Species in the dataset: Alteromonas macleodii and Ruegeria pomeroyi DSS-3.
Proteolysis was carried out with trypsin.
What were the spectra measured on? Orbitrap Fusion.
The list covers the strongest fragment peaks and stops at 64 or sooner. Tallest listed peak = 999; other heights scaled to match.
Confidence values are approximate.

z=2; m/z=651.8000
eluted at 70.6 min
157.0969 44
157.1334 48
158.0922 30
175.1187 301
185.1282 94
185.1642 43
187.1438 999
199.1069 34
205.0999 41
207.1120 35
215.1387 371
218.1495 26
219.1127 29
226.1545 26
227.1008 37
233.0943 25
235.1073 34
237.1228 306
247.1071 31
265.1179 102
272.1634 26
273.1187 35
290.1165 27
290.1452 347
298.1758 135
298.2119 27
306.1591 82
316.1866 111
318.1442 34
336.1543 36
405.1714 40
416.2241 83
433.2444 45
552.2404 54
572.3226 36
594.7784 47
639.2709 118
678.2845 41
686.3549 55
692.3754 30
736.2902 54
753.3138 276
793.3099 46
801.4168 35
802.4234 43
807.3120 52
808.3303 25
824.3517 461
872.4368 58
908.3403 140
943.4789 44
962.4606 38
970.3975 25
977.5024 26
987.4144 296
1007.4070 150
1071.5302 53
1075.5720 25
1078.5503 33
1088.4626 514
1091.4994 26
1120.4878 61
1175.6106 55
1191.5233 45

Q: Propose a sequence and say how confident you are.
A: TLTYANSFDDR (near certain, 99%)

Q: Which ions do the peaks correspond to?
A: {"y1-NH3": 158.0922, "y1": 175.1187, "a2": 187.1438, "internal YA-CO": 207.1120, "b2": 215.1387, "internal YA": 235.1073, "internal TY-CO": 237.1228, "internal TY-H2O": 247.1071, "internal TY": 265.1179, "y2-NH3": 273.1187, "y2": 290.1452, "b3-H2O": 298.1758, "b3": 316.1866, "internal TYA-H2O": 318.1442, "internal TYA": 336.1543, "y3": 405.1714, "y4": 552.2404, "y5": 639.2709, "y6-NH3": 736.2902, "y6": 753.3138, "y7": 824.3517, "y8": 987.4144, "y9": 1088.4626}
Probably co-isolated: KPTGIDAVEFAR [z=2] - b2 226.1545, y6 692.3754, y9 977.5024, y10 1078.5503, y11 1175.6106